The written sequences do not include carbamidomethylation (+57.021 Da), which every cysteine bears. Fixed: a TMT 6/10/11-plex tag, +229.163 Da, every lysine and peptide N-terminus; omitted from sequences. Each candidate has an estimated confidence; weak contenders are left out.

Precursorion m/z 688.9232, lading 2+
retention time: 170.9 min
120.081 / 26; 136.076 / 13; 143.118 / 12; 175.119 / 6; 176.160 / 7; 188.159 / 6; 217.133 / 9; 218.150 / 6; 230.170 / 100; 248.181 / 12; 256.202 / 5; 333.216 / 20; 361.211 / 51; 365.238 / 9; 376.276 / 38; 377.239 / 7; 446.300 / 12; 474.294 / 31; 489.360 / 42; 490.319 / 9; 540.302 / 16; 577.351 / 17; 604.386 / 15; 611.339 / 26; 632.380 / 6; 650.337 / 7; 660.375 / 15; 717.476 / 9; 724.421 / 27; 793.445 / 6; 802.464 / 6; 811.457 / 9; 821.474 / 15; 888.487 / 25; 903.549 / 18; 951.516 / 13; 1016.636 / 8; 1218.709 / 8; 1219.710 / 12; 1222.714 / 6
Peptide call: MIWLDLK
Certainty: 99%
Lower-ranked matches: n/a
Elemental formula: C60[13C]8H111N11[15N]2O14S; Theoretical neutral mass: 1375.8303 Da; Organism: Homo sapiens; Neutral mass: 1375.832 Da; Cleavage: one end was not made by the enzyme
Matched peaks: 376.276 [y1 +K]; 489.360 [y2 +L]; 604.386 [y3 +D]; 717.476 [y4 +L]; 903.549 [y5 +W]; 1016.636 [y6 +I]; 361.211 [b1 +M]; 474.294 [b2 +I]; 660.375 [b3 +W]; 888.487 [b5 +LD]; 333.216 [a1]; 446.300 [a2]; 632.380 [a3]; 230.170 [intact tag]

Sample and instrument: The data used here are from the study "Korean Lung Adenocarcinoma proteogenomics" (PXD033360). The sample is from Homo sapiens. Recorded for this sample: material: lung tissue; clinical group: never-smoker lung adenocarcinoma without EGFR or ALK alteration; extract: tryptic peptides, high-pH reversed-phase fraction, global proteome; fraction: 4. The protease here was trypsin. Fragmentation was carried out by HCD, with Q Exactive as the instrument.